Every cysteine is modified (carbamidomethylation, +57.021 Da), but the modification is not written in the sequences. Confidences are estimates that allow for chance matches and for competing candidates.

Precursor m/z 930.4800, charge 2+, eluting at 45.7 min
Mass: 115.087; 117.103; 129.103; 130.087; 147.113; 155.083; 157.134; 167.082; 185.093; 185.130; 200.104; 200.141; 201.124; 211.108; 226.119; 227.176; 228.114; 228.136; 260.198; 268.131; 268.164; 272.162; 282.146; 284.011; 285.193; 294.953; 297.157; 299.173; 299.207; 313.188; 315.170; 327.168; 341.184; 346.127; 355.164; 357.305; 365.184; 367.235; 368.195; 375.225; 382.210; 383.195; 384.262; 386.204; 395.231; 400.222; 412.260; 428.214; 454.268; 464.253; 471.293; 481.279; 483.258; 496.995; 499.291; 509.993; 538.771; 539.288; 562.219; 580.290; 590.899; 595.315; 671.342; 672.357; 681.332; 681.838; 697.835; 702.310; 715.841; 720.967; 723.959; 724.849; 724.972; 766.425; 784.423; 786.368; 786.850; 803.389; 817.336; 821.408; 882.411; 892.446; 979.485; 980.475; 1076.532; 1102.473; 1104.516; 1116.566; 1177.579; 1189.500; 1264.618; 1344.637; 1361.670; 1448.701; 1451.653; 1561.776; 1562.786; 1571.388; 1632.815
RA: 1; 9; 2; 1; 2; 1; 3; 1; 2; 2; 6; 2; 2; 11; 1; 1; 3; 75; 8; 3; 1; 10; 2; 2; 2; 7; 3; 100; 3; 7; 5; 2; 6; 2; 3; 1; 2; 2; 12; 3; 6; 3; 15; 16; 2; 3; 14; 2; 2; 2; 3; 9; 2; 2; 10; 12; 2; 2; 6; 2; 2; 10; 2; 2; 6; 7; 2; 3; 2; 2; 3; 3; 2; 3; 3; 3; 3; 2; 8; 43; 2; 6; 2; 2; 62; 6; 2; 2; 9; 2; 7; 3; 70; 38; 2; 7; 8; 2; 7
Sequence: VQAISPSTPSAPEGYDLK
Estimated confidence: 0.99
Next best: none
PTMs: none
Precursor mass error: +7.6 ppm
Bond coverage: 14 of 17
Source protein: F-box only protein 42 (FBXO42, Q6P3S6)
Observed mass: 1858.945 Da
Order not fixed by the main ion series: V1-Q2, P12-E13, G14-Y15
Identified fragments: 147.11 = y1 +K | 260.20 = y2 +L | 375.23 = y3 +D | 595.32 = y5 +GY | 821.41 = y7 +PE | 892.45 = y8 +A | 979.49 = y9 +S | 1076.53 = y10 +P | 538.77 = y10^2 | 1177.58 = y11 +T | 1264.62 = y12 +S | 1361.67 = y13 +P | 681.33 = y13^2 | 1448.70 = y14 +S | 724.85 = y14^2 | 1561.78 = y15 +I | 1632.82 = y16 +A | 228.14 = b2 +VQ | 299.17 = b3 +A | 412.26 = b4 +I | 499.29 = b5 +S | 784.42 = b8 +PST | 129.10 = y1-H2O | 130.09 = y1-NH3 | 803.39 = y7-H2O | 580.29 = y11-H2O^2 | 1344.64 = y13-NH3 | 715.84 = y14-H2O^2 | 211.11 = b2-NH3 | 282.15 = b3-NH3 | 395.23 = b4-NH3 | 481.28 = b5-H2O | 766.43 = b8-H2O | 200.14 = a2 | 384.26 = a4 | 471.29 = a5 | 157.13 = int(AI-CO) | 167.08 = int(SP-H2O) | 185.09 = int(SP) | 185.13 = int(AI) | 200.10 = int(QA) | 201.12 = int(IS) | 272.16 = int(AIS) | 313.19 = int(QAI) | 355.16 = int(APEG) | 383.20 = int(PSTP) | 400.22 = int(QAIS) | 562.22 = int(PEGYD) | 681.84 = y13^2 isotope | 1562.79 = y15 isotope

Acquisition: The sample material stems from Homo sapiens. Fragmentation method: HCD.